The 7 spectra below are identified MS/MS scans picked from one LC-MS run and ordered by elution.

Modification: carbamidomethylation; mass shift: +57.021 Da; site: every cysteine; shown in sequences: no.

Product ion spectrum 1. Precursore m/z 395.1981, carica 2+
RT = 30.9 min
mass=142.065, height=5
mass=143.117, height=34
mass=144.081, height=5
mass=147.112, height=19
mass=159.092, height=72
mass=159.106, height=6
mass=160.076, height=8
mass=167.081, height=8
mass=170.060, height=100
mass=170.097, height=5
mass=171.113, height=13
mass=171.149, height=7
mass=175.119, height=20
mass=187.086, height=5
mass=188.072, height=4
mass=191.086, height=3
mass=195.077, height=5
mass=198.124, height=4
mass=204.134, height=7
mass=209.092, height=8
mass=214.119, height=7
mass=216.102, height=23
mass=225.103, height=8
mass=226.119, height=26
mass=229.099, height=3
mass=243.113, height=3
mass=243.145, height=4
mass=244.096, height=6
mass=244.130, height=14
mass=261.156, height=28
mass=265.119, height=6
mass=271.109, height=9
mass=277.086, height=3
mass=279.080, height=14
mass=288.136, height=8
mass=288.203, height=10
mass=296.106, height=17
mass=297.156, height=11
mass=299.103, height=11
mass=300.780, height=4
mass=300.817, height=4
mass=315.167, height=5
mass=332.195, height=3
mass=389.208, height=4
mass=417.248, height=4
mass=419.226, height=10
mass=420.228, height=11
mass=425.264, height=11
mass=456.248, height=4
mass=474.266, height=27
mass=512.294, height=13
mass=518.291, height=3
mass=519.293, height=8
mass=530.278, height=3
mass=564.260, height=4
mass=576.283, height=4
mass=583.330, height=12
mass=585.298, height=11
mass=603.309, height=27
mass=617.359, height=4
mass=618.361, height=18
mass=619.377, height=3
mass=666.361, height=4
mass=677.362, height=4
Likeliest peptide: WEGGVNK [very high, 99%]
PTMs: none | Monoisotopic mass: 788.3817 Da | Protein match: Phytanoyl-CoA dioxygenase, peroxisomal (Phyh, P57093) | Measured neutral mass: 788.382 Da
Peak annotations:
* 159.092 = Imm-W
* 261.156 = y2
* 474.266 = y5
* 603.309 = y6
* 147.112 = y1
* 244.130 = y2-17
* 585.298 = y6-18
* 288.136 = a2
* 214.119 = GGV internal
* 243.145 = y2-18
* 417.248 = y4
Likely interfering peptide: AVVVSGAGK, charge 2, m/z 394.24; its peaks: b2 171.113, y2 204.134, y4 332.195, y5 419.226, y6 518.291, y7 617.359

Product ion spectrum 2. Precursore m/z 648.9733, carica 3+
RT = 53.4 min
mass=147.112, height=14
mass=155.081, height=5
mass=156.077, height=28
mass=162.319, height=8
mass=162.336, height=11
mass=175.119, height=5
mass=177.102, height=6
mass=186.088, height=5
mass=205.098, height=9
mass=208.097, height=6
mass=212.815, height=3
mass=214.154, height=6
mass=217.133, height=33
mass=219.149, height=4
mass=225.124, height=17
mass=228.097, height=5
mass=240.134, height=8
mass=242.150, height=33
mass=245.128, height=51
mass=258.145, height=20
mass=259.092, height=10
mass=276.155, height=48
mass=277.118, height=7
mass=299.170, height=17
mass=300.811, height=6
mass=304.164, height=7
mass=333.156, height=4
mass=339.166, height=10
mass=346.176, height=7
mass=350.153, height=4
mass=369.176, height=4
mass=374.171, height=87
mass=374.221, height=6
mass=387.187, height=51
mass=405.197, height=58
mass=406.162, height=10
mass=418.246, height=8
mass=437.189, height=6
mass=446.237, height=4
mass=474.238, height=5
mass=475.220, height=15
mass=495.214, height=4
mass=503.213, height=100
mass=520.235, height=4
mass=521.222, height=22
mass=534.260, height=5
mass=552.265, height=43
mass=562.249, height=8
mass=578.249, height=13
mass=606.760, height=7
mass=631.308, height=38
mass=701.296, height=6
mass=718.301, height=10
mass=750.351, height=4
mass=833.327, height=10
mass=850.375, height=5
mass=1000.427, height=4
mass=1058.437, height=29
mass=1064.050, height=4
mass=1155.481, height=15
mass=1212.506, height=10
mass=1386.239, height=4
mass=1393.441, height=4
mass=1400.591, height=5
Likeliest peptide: LQGFVSTGPPQDSGHSGHH [very high, 99%]
PTMs: none | Monoisotopic mass: 1943.8874 Da | Measured neutral mass: 1943.898 Da
Peak annotations:
* 242.150 = b2
* 1058.437 = y10
* 156.077 = y1
* 225.124 = b2-17
* 299.170 = b3
* 1155.481 = y11
* 578.249 = y11^2
* 1212.506 = y12
* 718.301 = y7
* 833.327 = y8
* 418.246 = a4
* 606.760 = y12^2
* 304.164 = GFV internal
* 437.189 = y4
* 214.154 = a2
* 1400.591 = y14
* 446.237 = b4
* 333.156 = QGF internal
* 350.153 = y3

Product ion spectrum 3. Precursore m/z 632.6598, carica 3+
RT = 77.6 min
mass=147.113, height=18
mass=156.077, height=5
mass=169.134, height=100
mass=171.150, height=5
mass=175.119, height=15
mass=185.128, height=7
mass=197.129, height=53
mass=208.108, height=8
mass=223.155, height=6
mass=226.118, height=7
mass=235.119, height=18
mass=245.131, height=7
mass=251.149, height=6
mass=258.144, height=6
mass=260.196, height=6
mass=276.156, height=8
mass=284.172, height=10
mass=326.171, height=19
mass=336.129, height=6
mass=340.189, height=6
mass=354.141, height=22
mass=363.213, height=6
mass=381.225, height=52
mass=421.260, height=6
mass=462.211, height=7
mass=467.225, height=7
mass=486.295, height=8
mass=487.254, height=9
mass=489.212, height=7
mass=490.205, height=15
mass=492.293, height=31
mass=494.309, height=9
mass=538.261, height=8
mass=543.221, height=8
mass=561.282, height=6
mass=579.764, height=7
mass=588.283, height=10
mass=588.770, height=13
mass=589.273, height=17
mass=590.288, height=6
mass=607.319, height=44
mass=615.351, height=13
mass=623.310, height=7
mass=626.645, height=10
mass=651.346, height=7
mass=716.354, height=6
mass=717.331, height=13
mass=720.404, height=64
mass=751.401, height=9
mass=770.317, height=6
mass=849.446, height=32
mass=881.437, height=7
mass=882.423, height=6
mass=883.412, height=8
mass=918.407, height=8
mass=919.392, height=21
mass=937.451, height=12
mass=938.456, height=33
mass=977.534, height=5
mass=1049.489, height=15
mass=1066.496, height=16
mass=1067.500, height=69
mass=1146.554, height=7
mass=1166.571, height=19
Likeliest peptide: TDHLALVGSNHSQEFLK [high, 90%]
PTMs: none | Monoisotopic mass: 1894.9537 Da | Protein match: Protein transport protein Sec16B (Sec16b, Q75N33) | Measured neutral mass: 1894.958 Da
Peak annotations:
* 354.141 = b3
* 147.113 = y1
* 751.401 = y6
* 538.261 = b5
* 651.346 = b6
* 467.225 = b4
* 1146.554 = y10
* 623.310 = y11^2
* 260.196 = y2
* 336.129 = b3-18

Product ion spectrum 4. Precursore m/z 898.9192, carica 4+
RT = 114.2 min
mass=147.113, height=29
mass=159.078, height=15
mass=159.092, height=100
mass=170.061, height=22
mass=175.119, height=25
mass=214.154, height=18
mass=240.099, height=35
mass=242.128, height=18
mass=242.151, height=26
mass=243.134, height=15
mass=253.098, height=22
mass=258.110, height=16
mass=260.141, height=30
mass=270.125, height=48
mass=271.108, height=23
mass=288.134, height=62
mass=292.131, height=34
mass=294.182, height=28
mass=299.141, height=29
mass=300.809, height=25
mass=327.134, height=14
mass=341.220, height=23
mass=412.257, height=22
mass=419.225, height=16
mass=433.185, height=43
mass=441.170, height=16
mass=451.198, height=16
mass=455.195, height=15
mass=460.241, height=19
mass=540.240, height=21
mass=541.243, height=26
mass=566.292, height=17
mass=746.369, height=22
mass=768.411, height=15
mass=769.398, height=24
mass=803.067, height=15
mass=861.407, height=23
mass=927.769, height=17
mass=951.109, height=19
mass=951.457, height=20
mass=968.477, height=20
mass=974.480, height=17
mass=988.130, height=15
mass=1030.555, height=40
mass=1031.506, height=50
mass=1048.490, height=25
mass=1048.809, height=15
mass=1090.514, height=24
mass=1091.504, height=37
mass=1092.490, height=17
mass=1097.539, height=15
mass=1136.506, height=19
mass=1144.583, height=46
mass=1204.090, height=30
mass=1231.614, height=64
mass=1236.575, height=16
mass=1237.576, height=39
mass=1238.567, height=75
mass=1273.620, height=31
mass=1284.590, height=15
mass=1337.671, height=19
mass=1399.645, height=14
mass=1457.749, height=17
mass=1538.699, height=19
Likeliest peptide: WTYYQAEEDPGREQTGLEAHSLGLDTTSYFK [high, 90%]
PTMs: none | Monoisotopic mass: 3591.6430 Da | Protein match: Lanosterol synthase (Lss, P48450) | Measured neutral mass: 3591.648 Da
Peak annotations:
* 159.092 = Imm-W
* 1231.614 = y11
* 288.134 = b2
* 1031.506 = y9
* 270.125 = b2-18
* 1144.583 = y10
* 433.185 = b3-18
* 260.141 = a2
* 1204.090 = y22^2
* 147.113 = y1
* 294.182 = y2
* 861.407 = y7
* 746.369 = y6
* 951.109 = y26^3
* 974.480 = y8
* 451.198 = b3
* 803.067 = y22^3
* 455.195 = YYQ internal

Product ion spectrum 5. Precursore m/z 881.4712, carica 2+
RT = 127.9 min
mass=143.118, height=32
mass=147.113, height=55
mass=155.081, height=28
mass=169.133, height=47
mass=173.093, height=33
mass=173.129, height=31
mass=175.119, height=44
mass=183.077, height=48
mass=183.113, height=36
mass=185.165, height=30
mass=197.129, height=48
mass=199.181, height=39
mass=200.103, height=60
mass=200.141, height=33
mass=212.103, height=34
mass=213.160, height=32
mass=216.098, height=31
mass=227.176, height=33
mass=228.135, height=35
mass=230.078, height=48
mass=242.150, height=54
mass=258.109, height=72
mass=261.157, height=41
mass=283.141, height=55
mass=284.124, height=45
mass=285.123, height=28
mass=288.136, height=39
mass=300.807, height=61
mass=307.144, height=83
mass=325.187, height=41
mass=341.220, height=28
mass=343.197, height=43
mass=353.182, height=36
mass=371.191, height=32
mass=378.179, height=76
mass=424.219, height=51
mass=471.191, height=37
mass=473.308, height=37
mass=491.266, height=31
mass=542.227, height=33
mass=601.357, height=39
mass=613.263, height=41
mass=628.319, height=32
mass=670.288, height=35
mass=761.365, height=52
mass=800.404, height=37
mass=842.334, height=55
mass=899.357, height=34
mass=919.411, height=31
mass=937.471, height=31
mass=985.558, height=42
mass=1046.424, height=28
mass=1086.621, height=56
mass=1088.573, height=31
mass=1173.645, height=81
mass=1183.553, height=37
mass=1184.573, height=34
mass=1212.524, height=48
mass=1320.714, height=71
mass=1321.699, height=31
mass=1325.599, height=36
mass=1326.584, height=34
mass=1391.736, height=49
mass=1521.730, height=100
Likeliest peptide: EAGLAFSTGDVIQVINK [very high, 99%]
PTMs: none | Monoisotopic mass: 1760.9309 Da | Measured neutral mass: 1760.928 Da
Peak annotations:
* 1173.645 = y11
* 258.109 = b3
* 1320.714 = y12
* 1086.621 = y10
* 147.113 = y1
* 242.150 = AGL internal
* 424.219 = b5-18
* 1391.736 = y13
* 183.077 = b2-18
* 343.197 = a4
* 985.558 = y9
* 261.157 = y2
* 601.357 = y5
* 473.308 = y4
* 353.182 = b4-18
* 173.093 = a2
* 371.191 = b4
* 341.220 = VIQ internal

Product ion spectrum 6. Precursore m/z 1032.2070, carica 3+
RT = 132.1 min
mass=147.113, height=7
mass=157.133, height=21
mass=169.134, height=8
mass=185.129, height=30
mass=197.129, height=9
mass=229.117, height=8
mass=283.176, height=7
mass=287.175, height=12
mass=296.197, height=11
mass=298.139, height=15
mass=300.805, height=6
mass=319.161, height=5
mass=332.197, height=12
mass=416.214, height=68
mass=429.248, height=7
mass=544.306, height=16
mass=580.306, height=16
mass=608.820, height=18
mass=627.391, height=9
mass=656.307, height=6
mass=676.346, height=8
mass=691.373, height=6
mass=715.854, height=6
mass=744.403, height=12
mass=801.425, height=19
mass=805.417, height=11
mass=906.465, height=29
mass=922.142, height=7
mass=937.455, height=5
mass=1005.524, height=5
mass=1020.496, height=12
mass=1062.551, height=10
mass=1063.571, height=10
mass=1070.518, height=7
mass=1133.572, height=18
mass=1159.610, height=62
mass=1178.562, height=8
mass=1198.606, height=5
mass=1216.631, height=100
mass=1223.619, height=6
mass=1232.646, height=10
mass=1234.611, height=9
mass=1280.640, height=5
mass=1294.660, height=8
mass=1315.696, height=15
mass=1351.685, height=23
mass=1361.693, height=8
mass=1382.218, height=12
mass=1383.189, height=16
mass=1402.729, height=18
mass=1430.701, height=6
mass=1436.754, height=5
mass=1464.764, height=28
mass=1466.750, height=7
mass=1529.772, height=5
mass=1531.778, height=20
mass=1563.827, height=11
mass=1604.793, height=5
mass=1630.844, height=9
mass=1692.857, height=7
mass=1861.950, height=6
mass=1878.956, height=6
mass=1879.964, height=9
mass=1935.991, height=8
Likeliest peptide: ALFPVVLGHECAGIVESVGPGVTNFKPGDK [very high, 99%]
PTMs: only the fixed ones | Monoisotopic mass: 3093.5957 Da | Protein match: All-trans-retinol dehydrogenase [NAD(+)] ADH4 (Adh4, Q64563) | Measured neutral mass: 3093.599 Da
Peak annotations:
* 1216.631 = y12
* 416.214 = y4
* 1159.610 = y11
* 185.129 = b2
* 906.465 = y8
* 1464.764 = b14
* 1351.685 = b13
* 157.133 = a2
* 1531.778 = y15
* 608.820 = y12^2
* 1402.729 = y14
* 544.306 = y5
* 580.306 = y11^2
* 1315.696 = y13
* 332.197 = b3
* 1382.218 = y27^2
* 1563.827 = b15
* 296.197 = PVV internal
* 805.417 = y7
* 1062.551 = y10
* 1234.611 = y24^2
* 197.129 = PV internal
* 627.391 = b6
* 1630.844 = y16
* 1879.964 = b18 13C
* 1935.991 = b19
* 229.117 = VE internal
* 169.134 = PV-28 internal
* 676.346 = b13^2
* 1294.660 = b12
* 283.176 = KPG internal
* 1692.857 = b16
* 147.113 = y1
* 429.248 = b4
* 691.373 = y6
* 1878.956 = b18
* 1223.619 = b11
* 1005.524 = y9
* 319.161 = y3
* 1198.606 = y12-18

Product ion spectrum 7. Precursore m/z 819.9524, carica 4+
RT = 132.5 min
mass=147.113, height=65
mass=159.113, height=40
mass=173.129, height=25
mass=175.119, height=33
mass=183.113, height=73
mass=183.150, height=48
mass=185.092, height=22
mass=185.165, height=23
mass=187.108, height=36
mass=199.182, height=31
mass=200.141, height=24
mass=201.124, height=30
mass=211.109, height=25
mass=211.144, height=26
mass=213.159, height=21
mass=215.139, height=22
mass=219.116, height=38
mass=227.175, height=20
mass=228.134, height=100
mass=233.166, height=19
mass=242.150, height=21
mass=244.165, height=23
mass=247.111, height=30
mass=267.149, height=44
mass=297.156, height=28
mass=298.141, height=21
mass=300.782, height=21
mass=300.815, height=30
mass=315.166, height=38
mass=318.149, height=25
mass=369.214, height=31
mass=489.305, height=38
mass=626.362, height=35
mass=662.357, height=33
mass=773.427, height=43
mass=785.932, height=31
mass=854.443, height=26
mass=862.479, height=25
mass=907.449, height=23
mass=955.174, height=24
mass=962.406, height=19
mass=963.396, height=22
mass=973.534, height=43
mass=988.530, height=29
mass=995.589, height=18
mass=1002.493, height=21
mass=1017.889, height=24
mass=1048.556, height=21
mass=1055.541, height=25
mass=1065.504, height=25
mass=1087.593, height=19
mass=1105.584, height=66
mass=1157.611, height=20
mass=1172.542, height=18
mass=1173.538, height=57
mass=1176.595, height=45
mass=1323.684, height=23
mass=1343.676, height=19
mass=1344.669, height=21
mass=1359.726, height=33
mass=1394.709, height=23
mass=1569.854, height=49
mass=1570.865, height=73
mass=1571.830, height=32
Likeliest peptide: LNSVQSSERPLFLVHPIEGSITVFHSLAAK [high, 90%]
PTMs: none | Monoisotopic mass: 3275.7666 Da | Protein match: Fatty acid synthase (Fasn, P12785) | Measured neutral mass: 3275.780 Da
Peak annotations:
* 228.134 = b2
* 1570.865 = b14
* 147.113 = y1
* 1569.854 = y15
* 773.427 = y7
* 973.534 = y9
* 315.166 = b3
* 489.305 = y5
* 626.362 = y6
* 1359.726 = y13
* 785.932 = b14^2
* 201.124 = y2-17
* 297.156 = b3-18
* 211.109 = b2-17
* 200.141 = a2
* 955.174 = y26^3
* 298.141 = b3-17
Likely interfering peptide: M[Oxidation]VAFAGWSLPVQYR, charge 2, m/z 820.92; its peaks: y1 175.119, b2 247.111, b3 318.149, y7 862.479, y8 1048.556, y9 1105.584, y11 1323.684

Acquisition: Source species: Rattus norvegicus. Sample details: strain: Sprague-Dawley; material: liver; treatment: disulfiram; dose: 100 mg/kg body weight; medium: standard diet; time: 12 weeks. The peptides come from proteins digested with trypsin. Acquisition details: instrument Q Exactive, fragmentation HCD.